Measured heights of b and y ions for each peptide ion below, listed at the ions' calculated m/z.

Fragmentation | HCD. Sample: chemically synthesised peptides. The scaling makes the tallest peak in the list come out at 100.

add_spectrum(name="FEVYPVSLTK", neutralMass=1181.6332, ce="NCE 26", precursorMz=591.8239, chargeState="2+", data=[
    (147.113, 12, "y1"),
    (248.160, 6, "y2"),
    (277.118, 100, "b2"),
    (322.703, 5, "y6^2"),
    (361.245, 16, "y3"),
    (376.187, 46, "b3"),
    (404.234, 2, "y7^2"),
    (448.277, 7, "y4"),
    (539.250, 7, "b4"),
    (547.345, 2, "y5"),
    (644.398, 83, "y6"),
    (735.371, 2, "b6"),
    (807.461, 47, "y7"),
    (906.529, 39, "y8"),
    (935.487, 2, "b8"),
    (1035.572, 14, "y9")
])

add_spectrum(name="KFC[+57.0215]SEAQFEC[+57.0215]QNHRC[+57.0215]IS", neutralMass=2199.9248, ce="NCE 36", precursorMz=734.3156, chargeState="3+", data=[
    (106.050, 11, "y1"),
    (110.071, 93, "Imm-H"),
    (276.171, 30, "b2"),
    (336.666, 25, "y5^2"),
    (362.160, 12, "b6^2"),
    (393.687, 10, "y6^2"),
    (426.189, 10, "b7^2"),
    (436.201, 16, "b3"),
    (535.266, 100, "y4"),
    (537.732, 26, "y8^2"),
    (602.253, 11, "y9^2"),
    (652.276, 69, "b5"),
    (672.325, 76, "y5"),
    (675.788, 14, "y10^2"),
    (723.313, 61, "b6"),
    (739.817, 11, "y11^2"),
    (765.311, 11, "b12^2"),
    (775.335, 34, "y12^2"),
    (786.368, 66, "y6"),
    (839.857, 13, "y13^2"),
    (851.372, 51, "b7"),
    (883.373, 35, "y14^2"),
    (914.426, 40, "y7"),
    (963.388, 41, "y15^2"),
    (998.440, 22, "b8"),
    (1036.922, 25, "y16^2"),
    (1074.457, 55, "y8"),
    (1203.499, 34, "y9"),
    (1350.568, 23, "y10")
])

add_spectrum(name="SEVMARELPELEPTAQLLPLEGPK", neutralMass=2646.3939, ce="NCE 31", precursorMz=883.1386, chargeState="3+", data=[
    (147.113, 3, "y1"),
    (217.082, 17, "b2"),
    (244.166, 5, "y2"),
    (301.187, 21, "y3"),
    (316.150, 10, "b3"),
    (402.189, 1, "b7^2"),
    (430.230, 8, "y4"),
    (458.731, 2, "b8^2"),
    (497.800, 1, "y9^2"),
    (507.258, 4, "b9^2"),
    (543.314, 3, "y5"),
    (571.779, 15, "b10^2"),
    (628.321, 6, "b11^2"),
    (632.369, 74, "y12^2"),
    (640.366, 100, "y6"),
    (674.329, 4, "b6"),
    (692.842, 6, "b12^2"),
    (753.451, 62, "y7"),
    (803.372, 9, "b7"),
    (827.411, 4, "b15^2"),
    (866.535, 40, "y8"),
    (891.441, 1, "b16^2"),
    (916.456, 62, "b8"),
    (947.983, 4, "b17^2"),
    (994.593, 27, "y9"),
    (1013.508, 2, "b9"),
    (1065.630, 23, "y10"),
    (1142.551, 37, "b10"),
    (1166.678, 12, "y11"),
    (1255.635, 20, "b11"),
    (1263.731, 51, "y12"),
    (1384.678, 94, "b12"),
    (1392.773, 5, "y13"),
    (1653.815, 2, "b15")
])

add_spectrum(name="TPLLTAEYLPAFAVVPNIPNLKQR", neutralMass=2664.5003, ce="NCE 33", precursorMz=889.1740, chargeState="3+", data=[
    (175.119, 5, "y1"),
    (199.108, 6, "b2"),
    (303.178, 2, "y2"),
    (312.192, 11, "b3"),
    (378.230, 2, "y6^2"),
    (425.276, 7, "b4"),
    (526.324, 3, "b5"),
    (540.320, 18, "y9^2"),
    (589.854, 5, "y10^2"),
    (597.361, 3, "b6"),
    (726.403, 6, "b7"),
    (755.452, 29, "y6"),
    (889.467, 45, "b8"),
    (982.579, 3, "y8"),
    (1002.551, 29, "b9"),
    (1079.632, 100, "y9"),
    (1170.641, 15, "b11"),
    (1178.700, 15, "y10"),
    (1277.769, 8, "y11"),
    (1388.746, 4, "b13"),
    (1663.964, 5, "y15")
])